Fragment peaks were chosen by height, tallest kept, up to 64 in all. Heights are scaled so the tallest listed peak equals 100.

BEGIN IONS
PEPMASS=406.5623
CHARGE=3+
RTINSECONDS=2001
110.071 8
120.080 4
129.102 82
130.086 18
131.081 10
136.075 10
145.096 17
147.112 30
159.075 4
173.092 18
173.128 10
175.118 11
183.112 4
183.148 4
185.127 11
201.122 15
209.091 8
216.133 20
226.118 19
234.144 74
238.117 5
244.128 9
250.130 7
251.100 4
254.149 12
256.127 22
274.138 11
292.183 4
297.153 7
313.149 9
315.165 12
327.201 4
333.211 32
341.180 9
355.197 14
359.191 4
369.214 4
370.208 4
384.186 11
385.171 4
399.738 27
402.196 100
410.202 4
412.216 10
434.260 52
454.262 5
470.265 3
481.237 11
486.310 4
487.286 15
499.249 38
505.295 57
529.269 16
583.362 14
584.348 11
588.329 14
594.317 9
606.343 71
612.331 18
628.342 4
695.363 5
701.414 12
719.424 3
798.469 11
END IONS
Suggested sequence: DKSAPLTATVSK
Match probability: 99%
Monoisotopic mass: 1216.6663 Da; Source protein: 23S rRNA (guanosine-2'-O-)-methyltransferase RlmB (rlmB, Q9KNY2)
Peak identities: 402.196 = b4, 129.102 = y1-H2O, 234.144 = y2, 606.343 = y6, 505.295 = y5, 434.260 = y4, 499.249 = b5, 333.211 = y3, 147.112 = y1, 399.738 = y8-H2O++, 256.127 = int(SAP), 216.133 = a2, 226.118 = b2-H2O, 612.331 = b6, 130.086 = y1-NH3, 173.092 = int(TA), 145.096 = int(TA-CO), 201.122 = int(TV), 487.286 = y5-H2O, 588.329 = y6-H2O, 701.414 = y7-H2O, 384.186 = b4-H2O, 274.138 = int(TAT), 798.469 = y8-H2O, 481.237 = b5-H2O, 173.128 = int(TV-CO), 131.081 = int(SA-CO), 594.317 = b6-H2O, 244.128 = b2, 313.149 = b3-H2O, 250.130 = b5++, 238.117 = int(SAP-H2O), 695.363 = b7-H2O, 183.112 = int(TV-H2O), 159.075 = int(SA), 359.191 = int(ATVS), 369.214 = int(SAPL), 385.171 = b4-NH3, 719.424 = y7

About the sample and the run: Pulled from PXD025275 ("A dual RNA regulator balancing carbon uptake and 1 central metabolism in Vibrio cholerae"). The sample derives from Vibrio cholerae O1 biovar El Tor str. N16961. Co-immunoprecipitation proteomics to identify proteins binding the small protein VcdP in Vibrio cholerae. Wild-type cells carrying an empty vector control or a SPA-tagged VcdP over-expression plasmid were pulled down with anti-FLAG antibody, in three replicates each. Sample details: material: cell lysate immunoprecipitate; genotype: wild type with SPA-tagged vcdP over-expression plasmid; treatment: anti-FLAG pull-down; medium: LB; time: mid-log phase. Digestion protease: trypsin. Instrument = Q Exactive Plus; fragmentation = HCD.